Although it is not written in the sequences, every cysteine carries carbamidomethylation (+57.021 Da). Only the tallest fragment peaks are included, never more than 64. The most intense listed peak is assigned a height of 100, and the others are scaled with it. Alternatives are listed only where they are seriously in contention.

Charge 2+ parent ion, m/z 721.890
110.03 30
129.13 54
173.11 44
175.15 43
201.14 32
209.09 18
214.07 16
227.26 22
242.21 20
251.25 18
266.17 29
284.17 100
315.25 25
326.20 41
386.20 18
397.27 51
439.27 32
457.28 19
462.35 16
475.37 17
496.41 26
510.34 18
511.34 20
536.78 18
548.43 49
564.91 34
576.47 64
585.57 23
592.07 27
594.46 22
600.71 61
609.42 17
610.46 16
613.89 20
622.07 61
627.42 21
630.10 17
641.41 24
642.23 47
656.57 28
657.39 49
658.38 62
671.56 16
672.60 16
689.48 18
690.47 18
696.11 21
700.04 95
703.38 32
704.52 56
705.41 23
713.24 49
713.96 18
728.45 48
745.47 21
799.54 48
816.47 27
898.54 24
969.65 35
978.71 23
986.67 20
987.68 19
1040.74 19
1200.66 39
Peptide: TVNAAAVASPETRR
Probability correct: 0.99
Mods: none | Chemical formula: C59H103N21O21 | Calculated monoisotopic mass: 1441.7637 Da | Matched intensity: 31% | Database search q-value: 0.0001 | Protein: Calcium-dependent protein kinase 1 (CDPK2A, S8F5F3) | Residues: 730-743 | Stretches of unproven order: A6-V7, P10-R13
Peak identities:
110.03 30 ?
129.13 54 ?
173.11 44 a(2)
175.15 43 y(1)
201.14 32 b(2)
209.09 18 ?
214.07 16 ?
227.26 22 ?
242.21 20 ?
251.25 18 ?
266.17 29 ?
284.17 100 ?
315.25 25 b(3)
326.20 41 ?
386.20 18 b(4)
397.27 51 ?
439.27 32 b(5)-H2O
457.28 19 b(5)
462.35 16 ?
475.37 17 ?
496.41 26 ?
510.34 18 b(6)-H2O
511.34 20 b(6)-NH3
536.78 18 ?
548.43 49 ?
564.91 34 y(11)++
576.47 64 ?
585.57 23 ?
592.07 27 ?
594.46 22 ?
600.71 61 ?
609.42 17 b(7)-H2O
610.46 16 ?
613.89 20 ?
622.07 61 y(12)++
627.42 21 b(7)
630.10 17 ?
641.41 24 y(5)-NH3
642.23 47 ?
656.57 28 ?
657.39 49 ?
658.38 62 y(5)
671.56 16 y(13)++
672.60 16 ?
689.48 18 ?
690.47 18 ?
696.11 21 ?
700.04 95 ?
703.38 32 ?
704.52 56 ?
705.41 23 ?
713.24 49 p-H2O++
713.96 18 ?
728.45 48 ?
745.47 21 y(6)
799.54 48 ?
816.47 27 y(7)
898.54 24 y(8)-NH3
969.65 35 ?
978.71 23 ?
986.67 20 y(9)
987.68 19 ?
1040.74 19 ?
1200.66 39 ?

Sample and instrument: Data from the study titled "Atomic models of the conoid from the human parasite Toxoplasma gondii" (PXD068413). In terms of species, the sample is from Toxoplasma gondii. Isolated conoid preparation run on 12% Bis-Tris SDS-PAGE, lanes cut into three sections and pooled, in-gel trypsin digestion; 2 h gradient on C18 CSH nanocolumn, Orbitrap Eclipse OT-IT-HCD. The digestion used trypsin. The instrument used was Orbitrap Eclipse. Fragment m/z values are accurate only to about 0.5.